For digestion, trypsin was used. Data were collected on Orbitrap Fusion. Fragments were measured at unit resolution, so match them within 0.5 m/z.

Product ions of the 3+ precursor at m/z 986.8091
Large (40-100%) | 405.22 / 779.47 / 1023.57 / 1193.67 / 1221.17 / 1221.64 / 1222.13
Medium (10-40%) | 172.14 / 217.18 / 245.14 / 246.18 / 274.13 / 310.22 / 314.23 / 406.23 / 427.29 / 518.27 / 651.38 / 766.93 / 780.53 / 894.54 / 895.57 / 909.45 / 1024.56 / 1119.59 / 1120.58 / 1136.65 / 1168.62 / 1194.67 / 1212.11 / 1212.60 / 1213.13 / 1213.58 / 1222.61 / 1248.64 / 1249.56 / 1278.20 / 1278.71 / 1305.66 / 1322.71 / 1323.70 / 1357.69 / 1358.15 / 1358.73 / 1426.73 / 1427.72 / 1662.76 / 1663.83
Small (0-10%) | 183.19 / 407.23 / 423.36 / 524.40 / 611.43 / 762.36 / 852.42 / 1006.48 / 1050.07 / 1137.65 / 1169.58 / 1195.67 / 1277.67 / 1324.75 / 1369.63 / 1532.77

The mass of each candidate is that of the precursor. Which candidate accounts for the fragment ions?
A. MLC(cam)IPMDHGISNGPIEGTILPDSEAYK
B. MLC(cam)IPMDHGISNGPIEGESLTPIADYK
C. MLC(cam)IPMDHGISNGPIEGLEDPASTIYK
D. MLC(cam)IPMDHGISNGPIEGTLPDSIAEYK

The answer is MLC(cam)IPMDHGISNGPIEGLEDPASTIYK, option C. b and y ions with a match: 19 for A, 19 for B, 24 for C and 19 for D.

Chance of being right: 99%
Fragment matches: 310.22 (y2); 423.36 (y3); 524.40 (y4); 611.43 (y5); 779.47 (y7); 894.54 (y8); 1023.57 (y9); 1136.65 (y10); 1193.67 (y11); 1322.71 (y12); 1532.77 (y14); 766.93 (y14²⁺); 1221.17 (y23²⁺); 1277.67 (y24²⁺); 1357.69 (y25²⁺); 245.14 (b2); 405.22 (b3); 518.27 (b4); 1168.62 (b10); 1369.63 (b12); 1426.73 (b13); 1006.48 (y9-NH3); 1119.59 (y10-NH3); 1305.66 (y12-NH3); 1212.11 (y23-H2O²⁺); 217.18 (a2); 406.23 (b3 iso1); 780.53 (y7 iso1); 895.57 (y8 iso1); 1024.56 (y9 iso1); 1120.58 (y10-NH3 iso1); 1137.65 (y10 iso1); 1169.58 (b10 iso1); 1194.67 (y11 iso1); 1323.70 (y12 iso1); 1427.72 (b13 iso1)